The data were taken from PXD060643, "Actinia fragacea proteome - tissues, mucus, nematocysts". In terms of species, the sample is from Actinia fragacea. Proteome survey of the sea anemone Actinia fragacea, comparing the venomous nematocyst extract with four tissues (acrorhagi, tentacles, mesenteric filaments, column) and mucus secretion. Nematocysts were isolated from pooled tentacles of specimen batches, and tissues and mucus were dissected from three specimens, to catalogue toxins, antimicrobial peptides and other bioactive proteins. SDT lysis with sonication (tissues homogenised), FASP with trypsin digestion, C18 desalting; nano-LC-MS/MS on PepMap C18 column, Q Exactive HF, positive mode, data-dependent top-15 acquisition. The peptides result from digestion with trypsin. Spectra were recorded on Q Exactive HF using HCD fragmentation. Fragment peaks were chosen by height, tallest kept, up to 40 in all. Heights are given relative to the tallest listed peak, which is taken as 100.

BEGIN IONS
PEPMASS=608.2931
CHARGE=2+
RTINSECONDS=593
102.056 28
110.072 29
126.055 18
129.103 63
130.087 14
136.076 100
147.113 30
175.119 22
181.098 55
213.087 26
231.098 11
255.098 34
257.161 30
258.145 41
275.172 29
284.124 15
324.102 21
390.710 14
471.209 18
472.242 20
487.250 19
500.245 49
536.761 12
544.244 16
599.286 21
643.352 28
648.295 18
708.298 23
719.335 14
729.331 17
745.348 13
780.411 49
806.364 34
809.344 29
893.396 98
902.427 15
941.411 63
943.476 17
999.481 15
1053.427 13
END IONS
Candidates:
* [Acetyl]-TEYHRPDQK | firm, 99%
Formula: C52H78N16O18
Backbone bonds with an ion: 7 of 8
Observed mass: 1214.572 Da
Residues the ladder does not order: P6-D7
Labelled peaks: imm E (102.06), imm H (110.07), y1-H2O (129.10), y1-NH3 (130.09), imm Y (136.08), y1 (147.11), internal-PD (213.09), b2-H2O (255.10), y2-H2O (257.16), y2-NH3 (258.15), y2 (275.17), y6^2+ (390.71), b7^2+ (471.21), y7^2+ (472.24), y4 (487.25), y8^2+ (536.76), parent-H2O^2+ (599.29), y5 (643.35), b5 (729.33), y6 (780.41), b7 (941.41), y7 (943.48)
Probably co-isolated: YC[Carbamidomethyl]SSATDEQR/2 at m/z 608.75, with y1 (175.12), b2 (324.10), y5 (648.30), y6 (719.34), y7 (806.36), y8 (893.40), y9 (1053.43)